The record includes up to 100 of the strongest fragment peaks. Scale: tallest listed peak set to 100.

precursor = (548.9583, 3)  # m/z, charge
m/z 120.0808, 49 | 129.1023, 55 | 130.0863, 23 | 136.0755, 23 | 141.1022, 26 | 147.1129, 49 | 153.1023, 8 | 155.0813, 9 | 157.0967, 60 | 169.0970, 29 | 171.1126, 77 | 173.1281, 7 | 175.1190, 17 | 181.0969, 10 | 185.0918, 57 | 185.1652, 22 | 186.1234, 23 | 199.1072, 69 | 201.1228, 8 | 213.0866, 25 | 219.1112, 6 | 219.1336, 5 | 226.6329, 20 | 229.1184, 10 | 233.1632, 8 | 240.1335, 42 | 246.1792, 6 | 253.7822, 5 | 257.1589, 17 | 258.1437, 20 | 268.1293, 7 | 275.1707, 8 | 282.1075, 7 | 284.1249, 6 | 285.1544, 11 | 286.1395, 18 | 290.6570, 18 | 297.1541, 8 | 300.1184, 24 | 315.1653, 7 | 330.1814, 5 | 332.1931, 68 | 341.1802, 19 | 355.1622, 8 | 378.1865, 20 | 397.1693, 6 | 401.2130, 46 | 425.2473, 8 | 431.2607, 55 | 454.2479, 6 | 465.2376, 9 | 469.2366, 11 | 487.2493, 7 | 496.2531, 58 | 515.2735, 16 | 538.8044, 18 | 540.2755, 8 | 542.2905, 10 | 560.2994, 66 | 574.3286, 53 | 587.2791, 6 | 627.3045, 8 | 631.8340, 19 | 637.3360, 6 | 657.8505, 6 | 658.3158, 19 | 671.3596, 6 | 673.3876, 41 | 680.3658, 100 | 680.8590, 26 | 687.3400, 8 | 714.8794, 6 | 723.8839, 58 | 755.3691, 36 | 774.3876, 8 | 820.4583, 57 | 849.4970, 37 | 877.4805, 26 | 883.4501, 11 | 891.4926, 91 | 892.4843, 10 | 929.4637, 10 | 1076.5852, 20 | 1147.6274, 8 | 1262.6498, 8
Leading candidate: TPSPDAK[Carbamidomethyl]AFIEVGQK
Estimated confidence: 80%
Alternatives: TPSPD[Carbamidomethyl]AKAFIEVGQK - 5%
Species: Escherichia coli
Neutral mass: 1643.853 Da
Identified fragments (top candidate): 120.0808 is imm(F), 129.1023 is y1-H2O, 130.0863 is y1-NH3, 147.1129 is y1, 157.0967 is internal VG, 171.1126 is a2, 181.0969 is b2-H2O, 185.0918 is internal PS, 199.1072 is b2, 201.1228 is internal EV-CO, 213.0866 is internal PD, 219.1112 is internal AF, 229.1184 is internal EV, 257.1589 is y2-H2O, 258.1437 is a3, 268.1293 is b3-H2O, 275.1707 is y2, 282.1075 is internal SPD-H2O, 284.1249 is internal PDA, 285.1544 is internal VGQ, 286.1395 is b3, 300.1184 is internal SPD, 315.1653 is y3-NH3, 332.1931 is y3, 397.1693 is internal PSPD, 431.2607 is y4, 469.2366 is internal PDAK[Carbamidomethyl], 515.2735 is y14³⁺, 538.8044 is y9²⁺, 540.2755 is internal PDAK[Carbamidomethyl]A, 542.2905 is y5-H2O, 560.2994 is y5, 574.3286 is y10²⁺, 631.8340 is y11²⁺, 671.3596 is y12-H2O²⁺, 673.3876 is y6, 680.3658 is y12²⁺, 687.3400 is internal PDAK[Carbamidomethyl]AF, 714.8794 is y13-H2O²⁺, 723.8839 is y13²⁺, 820.4583 is y7, 891.4926 is y8

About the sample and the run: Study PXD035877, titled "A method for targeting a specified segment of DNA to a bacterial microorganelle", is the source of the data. The analysed material came from Escherichia coli. The study repurposes the Citrobacter freundii propanediol utilisation (Pdu) microcompartment, expressed in Escherichia coli, to package a specified DNA segment via an engineered LacI repressor targeted into the shell lumen. Twin-Strep-tagged microcompartments were affinity-purified, separated by SDS-PAGE, and selected gel bands were analysed by mass spectrometry to identify shell proteins and the PduD(1-18)-LacI-EGFP fusion. Sample conditions: strain: JW0336 (Keio collection, lacI deletion); material: affinity-purified Pdu microcompartments; treatment: L-arabinose induction; dose: 0.4% L-arabinose; time: 1 h induction; medium: M9 minimal medium with 0.2% glucose; extract: SDS-PAGE gel band tryptic digest; method: nanoLC C18, solariX XR FT-ICR, HCD MS/MS. Enzyme used for proteolysis: trypsin. The data were collected using HCD fragmentation.